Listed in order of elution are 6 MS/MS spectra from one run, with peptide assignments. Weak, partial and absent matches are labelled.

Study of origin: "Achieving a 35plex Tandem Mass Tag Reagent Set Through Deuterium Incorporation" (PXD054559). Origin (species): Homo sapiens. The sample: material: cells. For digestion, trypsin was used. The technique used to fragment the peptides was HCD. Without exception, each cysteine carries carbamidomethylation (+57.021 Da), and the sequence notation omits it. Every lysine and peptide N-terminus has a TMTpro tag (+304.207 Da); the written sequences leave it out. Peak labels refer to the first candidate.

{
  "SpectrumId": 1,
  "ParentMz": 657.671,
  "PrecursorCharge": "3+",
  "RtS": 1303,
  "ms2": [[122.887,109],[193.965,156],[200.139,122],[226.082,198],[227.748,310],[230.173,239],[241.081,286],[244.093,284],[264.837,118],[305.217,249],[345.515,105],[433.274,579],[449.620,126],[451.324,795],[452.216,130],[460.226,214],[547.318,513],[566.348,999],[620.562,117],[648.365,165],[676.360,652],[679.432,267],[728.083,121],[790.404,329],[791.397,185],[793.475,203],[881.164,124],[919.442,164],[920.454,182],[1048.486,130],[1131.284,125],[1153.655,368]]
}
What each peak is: 226.082 -> internal NE-H2O | 244.093 -> internal NE | 305.217 -> tag ion | 433.274 -> b1 | 451.324 -> y1 | 547.318 -> b2 | 566.348 -> y2 | 648.365 -> a3 | 676.360 -> b3 | 679.432 -> y3 | 790.404 -> b4 | 793.475 -> y4 | 919.442 -> b5 | 920.454 -> b5 M+1 | 1048.486 -> b6
Candidate: QNENEEENLDK isolated at M+1
Certainty: secure

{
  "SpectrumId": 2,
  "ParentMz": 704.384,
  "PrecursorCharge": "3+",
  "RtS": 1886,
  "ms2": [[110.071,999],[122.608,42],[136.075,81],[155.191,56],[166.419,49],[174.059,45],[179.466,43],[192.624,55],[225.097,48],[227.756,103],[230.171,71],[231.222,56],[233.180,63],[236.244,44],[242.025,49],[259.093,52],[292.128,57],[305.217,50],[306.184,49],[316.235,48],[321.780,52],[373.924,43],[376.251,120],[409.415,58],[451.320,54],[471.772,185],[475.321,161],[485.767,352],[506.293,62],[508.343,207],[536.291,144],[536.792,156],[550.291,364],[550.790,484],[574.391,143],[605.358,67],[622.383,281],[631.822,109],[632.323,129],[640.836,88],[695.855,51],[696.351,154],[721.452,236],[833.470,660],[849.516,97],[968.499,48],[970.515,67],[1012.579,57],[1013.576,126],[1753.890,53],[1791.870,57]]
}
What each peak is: 110.071 -> H immonium | 136.075 -> Y immonium | 292.128 -> internal YQ | 305.217 -> tag ion | 376.251 -> b1 | 451.320 -> y1 | 475.321 -> b2 | 485.767 -> b7²⁺ | 508.343 -> y2 | 550.291 -> b8²⁺ | 550.790 -> b8²⁺ M+1 | 574.391 -> b3 | 605.358 -> y3-NH3 | 622.383 -> y3 | 631.822 -> b9²⁺ | 632.323 -> b9²⁺ M+1 | 695.855 -> b10²⁺ | 721.452 -> y4 | 833.470 -> b6 | 849.516 -> y5 | 1012.579 -> y6
Candidate: AVVGSDHEYQVNGK
Certainty: secure

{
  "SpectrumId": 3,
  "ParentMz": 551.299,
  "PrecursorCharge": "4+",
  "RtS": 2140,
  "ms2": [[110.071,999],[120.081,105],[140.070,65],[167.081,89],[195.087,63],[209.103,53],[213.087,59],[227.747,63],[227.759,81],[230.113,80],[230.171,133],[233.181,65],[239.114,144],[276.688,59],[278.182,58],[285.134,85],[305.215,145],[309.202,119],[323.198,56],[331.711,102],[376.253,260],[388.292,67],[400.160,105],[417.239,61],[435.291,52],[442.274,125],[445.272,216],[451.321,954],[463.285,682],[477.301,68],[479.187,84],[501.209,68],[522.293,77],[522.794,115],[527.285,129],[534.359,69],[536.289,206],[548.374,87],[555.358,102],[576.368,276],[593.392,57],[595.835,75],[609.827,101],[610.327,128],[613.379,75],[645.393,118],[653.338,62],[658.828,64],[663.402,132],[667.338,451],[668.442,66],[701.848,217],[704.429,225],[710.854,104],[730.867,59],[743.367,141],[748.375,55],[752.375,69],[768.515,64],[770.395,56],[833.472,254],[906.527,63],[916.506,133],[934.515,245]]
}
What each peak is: 110.071 -> H immonium | 120.081 -> F immonium | 230.113 -> internal TQ | 239.114 -> internal TH | 276.688 -> y2²⁺ | 285.134 -> internal HF | 305.215 -> tag ion | 331.711 -> y3-H2O²⁺ | 376.253 -> b1 | 400.160 -> internal HFD | 435.291 -> a2 | 445.272 -> b2-H2O | 451.321 -> y1 | 463.285 -> b2 | 501.209 -> internal THFD | 527.285 -> b7-H2O²⁺ | 534.359 -> y2-H2O | 536.289 -> b7²⁺ | 548.374 -> a3 | 576.368 -> b3 | 609.827 -> b8²⁺ | 610.327 -> b8²⁺ M+1 | 658.828 -> b9-NH3²⁺ | 663.402 -> y3-NH3 | 667.338 -> b9²⁺ | 701.848 -> b10-H2O²⁺ | 704.429 -> b4 | 710.854 -> b10²⁺ | 752.375 -> b11-H2O²⁺ | 833.472 -> b5 | 906.527 -> a6 | 916.506 -> b6-H2O | 934.515 -> b6
Candidate: ASLQETHFDSTQTK isolated at M+1
Certainty: secure

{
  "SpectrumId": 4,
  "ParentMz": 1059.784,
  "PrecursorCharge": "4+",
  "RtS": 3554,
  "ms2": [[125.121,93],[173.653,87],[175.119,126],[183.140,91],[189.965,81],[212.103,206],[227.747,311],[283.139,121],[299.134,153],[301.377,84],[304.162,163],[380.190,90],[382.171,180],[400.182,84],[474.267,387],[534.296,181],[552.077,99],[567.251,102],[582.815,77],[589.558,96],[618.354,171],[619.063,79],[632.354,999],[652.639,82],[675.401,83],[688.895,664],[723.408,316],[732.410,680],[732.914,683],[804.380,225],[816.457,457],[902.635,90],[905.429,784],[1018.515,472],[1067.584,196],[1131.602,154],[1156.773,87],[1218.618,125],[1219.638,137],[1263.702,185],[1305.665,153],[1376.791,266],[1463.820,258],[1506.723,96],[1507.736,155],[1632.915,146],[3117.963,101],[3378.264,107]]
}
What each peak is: 175.119 -> y1 | 212.103 -> internal PN | 283.139 -> internal APN | 299.134 -> internal PNS | 304.162 -> y2 | 380.190 -> internal PAPN | 400.182 -> internal PNST | 474.267 -> y4 | 534.296 -> b7²⁺ | 582.815 -> b8²⁺ | 632.354 -> b9²⁺ | 688.895 -> b10²⁺ | 723.408 -> b11-H2O²⁺ | 732.410 -> b11²⁺ | 732.914 -> b11²⁺ M+1 | 804.380 -> y7 | 816.457 -> b13²⁺ | 905.429 -> y8 | 1018.515 -> y9 | 1067.584 -> b7 | 1131.602 -> y10 | 1218.618 -> y11 | 1263.702 -> b9 | 1305.665 -> y12 | 1376.791 -> b10 | 1463.820 -> b11 | 1506.723 -> y14 | 1507.736 -> y14 M+1
Candidate: RPSFSSTPVISPAPNSTPANSNTNSNSSLITSQDAVER isolated at M+1
Certainty: uncertain
Close rivals: RPSFSSTPVISPAPNSTPANSNTNSN[+0.9840]SSLITSQDAVER - outside chance; RPSFSSTPVISPAPNSTPANSNTN[+0.9840]SNSSLITSQDAVER - outside chance; RPSFSSTPVISPAPNSTPANSN[+0.9840]TNSNSSLITSQDAVER - outside chance
The 1 Da shift has two readings: isotope or deamidation.

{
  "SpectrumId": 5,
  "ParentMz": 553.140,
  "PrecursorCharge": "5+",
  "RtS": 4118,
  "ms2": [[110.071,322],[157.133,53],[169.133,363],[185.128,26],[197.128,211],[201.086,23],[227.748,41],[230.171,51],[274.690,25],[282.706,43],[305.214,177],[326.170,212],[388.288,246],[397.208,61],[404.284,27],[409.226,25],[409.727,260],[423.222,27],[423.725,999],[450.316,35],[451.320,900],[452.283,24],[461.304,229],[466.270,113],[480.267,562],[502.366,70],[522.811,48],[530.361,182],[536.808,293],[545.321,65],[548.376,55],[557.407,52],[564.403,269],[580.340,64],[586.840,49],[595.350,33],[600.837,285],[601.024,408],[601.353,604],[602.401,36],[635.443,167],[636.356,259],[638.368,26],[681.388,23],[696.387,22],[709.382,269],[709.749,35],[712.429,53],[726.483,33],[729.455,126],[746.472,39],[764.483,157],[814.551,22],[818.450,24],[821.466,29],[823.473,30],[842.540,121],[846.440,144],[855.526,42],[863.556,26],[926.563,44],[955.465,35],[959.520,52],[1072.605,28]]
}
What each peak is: 110.071 -> H immonium | 157.133 -> internal AI-CO | 169.133 -> internal PV-CO | 185.128 -> internal AI | 197.128 -> internal PV | 201.086 -> internal EA | 282.706 -> y2²⁺ | 305.214 -> tag ion | 326.170 -> internal PVE | 397.208 -> internal PVEA | 423.725 -> b4²⁺ | 451.320 -> y1 | 452.283 -> b1 | 480.267 -> b5²⁺ | 502.366 -> internal PK-CO | 530.361 -> internal PK | 536.808 -> b6²⁺ | 564.403 -> y2 | 580.340 -> b2 | 600.837 -> b7²⁺ | 601.024 -> b10³⁺ | 601.353 -> b10³⁺ M+1 | 635.443 -> y3 | 636.356 -> b8²⁺ | 681.388 -> a3 | 709.382 -> b3 | 726.483 -> internal PKPV | 729.455 -> internal QAPK | 746.472 -> y4-H2O | 764.483 -> y4 | 818.450 -> a4 | 846.440 -> b4 | 855.526 -> internal PKPVE | 863.556 -> y5 | 926.563 -> internal PKPVEA | 959.520 -> b5 | 1072.605 -> b6
Candidate: FQEHIIQAPKPVEAIK isolated at M+1
Certainty: secure

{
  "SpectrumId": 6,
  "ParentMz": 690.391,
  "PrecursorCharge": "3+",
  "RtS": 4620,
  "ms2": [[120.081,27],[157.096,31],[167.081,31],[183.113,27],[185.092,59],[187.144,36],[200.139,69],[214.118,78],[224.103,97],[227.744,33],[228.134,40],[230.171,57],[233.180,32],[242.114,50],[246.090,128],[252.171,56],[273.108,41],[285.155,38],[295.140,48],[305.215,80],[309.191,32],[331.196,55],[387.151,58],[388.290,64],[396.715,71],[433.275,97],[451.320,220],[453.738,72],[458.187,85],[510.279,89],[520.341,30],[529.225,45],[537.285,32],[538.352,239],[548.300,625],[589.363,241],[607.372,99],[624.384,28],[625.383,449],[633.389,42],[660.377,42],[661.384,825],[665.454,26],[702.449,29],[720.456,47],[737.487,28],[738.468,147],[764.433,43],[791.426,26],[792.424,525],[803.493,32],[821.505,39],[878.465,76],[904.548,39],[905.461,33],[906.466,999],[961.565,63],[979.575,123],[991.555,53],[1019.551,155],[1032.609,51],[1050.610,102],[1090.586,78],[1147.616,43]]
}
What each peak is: 157.096 -> internal TT[-18.0106]-CO | 167.081 -> internal TT[-18.0106]-H2O | 185.092 -> internal TT[-18.0106] | 200.139 -> internal NI-CO | 224.103 -> internal GTT[-18.0106]-H2O | 228.134 -> internal NI | 242.114 -> internal GTT[-18.0106] | 246.090 -> internal MN | 305.215 -> tag ion | 433.275 -> b1 | 451.320 -> y1 | 520.341 -> y2-H2O | 538.352 -> y2 | 548.300 -> b2 | 607.372 -> y3-H2O | 625.383 -> y3 | 633.389 -> a3 | 661.384 -> b3 | 720.456 -> y4-H2O | 738.468 -> y4 | 764.433 -> a4 | 792.424 -> b4 | 803.493 -> y5-H2O | 821.505 -> y5 | 904.548 -> y6-H2O | 906.466 -> b5 | 961.565 -> y7-H2O | 979.575 -> y7 | 991.555 -> a6 | 1019.551 -> b6 | 1032.609 -> y8-H2O | 1050.610 -> y8 | 1090.586 -> b7 | 1147.616 -> b8
Candidate: QDLMNIAGTT[-18.0106]LSSK
Certainty: favoured
Close rivals: QDLMNIAGT[-18.0106]TLSSK - outside chance
Localization is not certain.